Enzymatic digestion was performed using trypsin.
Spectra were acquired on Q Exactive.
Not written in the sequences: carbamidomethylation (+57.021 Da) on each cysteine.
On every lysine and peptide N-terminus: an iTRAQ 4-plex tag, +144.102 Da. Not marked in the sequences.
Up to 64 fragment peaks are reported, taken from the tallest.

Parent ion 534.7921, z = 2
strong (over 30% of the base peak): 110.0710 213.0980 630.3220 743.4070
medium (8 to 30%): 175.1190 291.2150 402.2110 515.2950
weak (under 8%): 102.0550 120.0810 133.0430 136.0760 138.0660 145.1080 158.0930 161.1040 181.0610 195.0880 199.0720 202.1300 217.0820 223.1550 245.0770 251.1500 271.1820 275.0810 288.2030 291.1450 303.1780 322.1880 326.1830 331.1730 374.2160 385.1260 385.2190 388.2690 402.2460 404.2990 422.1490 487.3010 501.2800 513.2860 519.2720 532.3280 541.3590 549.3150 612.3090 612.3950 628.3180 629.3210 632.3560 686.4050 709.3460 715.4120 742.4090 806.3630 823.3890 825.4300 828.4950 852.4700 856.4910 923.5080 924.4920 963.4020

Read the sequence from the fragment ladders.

Precursor neutral mass is 1067.570 Da (m/z 534.7921, charge state 2+).

The b series goes from the N-terminus, and its starting value is a proton (1.007):
b1 202.1300: +201.1227 = G with the terminal +144.10
b2 331.1730: +129.0430 = E
b3 402.2110: +71.0380 = A
b4 515.2950: +113.0840 = L/I
b5 630.3220: +115.0270 = D
b6 743.4070: +113.0850 = L/I
b7 856.4910: +113.0840 = L/I
From the end of the b ladder to the whole peptide (MH+, less water): 194.08 = possibly G + H (order not shown)

What the steps support is GEALDLL[194.08 Da]; they leave the rest open. L stands for leucine or isoleucine, which have the same mass.

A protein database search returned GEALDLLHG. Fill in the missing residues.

HG accounts for the 194.08 gap (calc. 194.080).
Calculated mass 1067.573 Da; observed 1067.570 Da.

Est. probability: 0.99
Identified fragments: [(213.0980, "y2 +HG"), (326.1830, "y3 +L"), (202.1300, "b1 +G"), (331.1730, "b2 +E"), (402.2110, "b3 +A"), (515.2950, "b4 +L"), (630.3220, "b5 +D"), (743.4070, "b6 +L"), (856.4910, "b7 +L"), (195.0880, "y2-H2O"), (612.3090, "b5-H2O"), (303.1780, "a2"), (374.2160, "a3"), (487.3010, "a4"), (715.4120, "a6"), (828.4950, "a7"), (223.1550, "int LH-CO"), (251.1500, "int LH"), (102.0550, "immonium E"), (110.0710, "immonium H"), (145.1080, "tag ion")]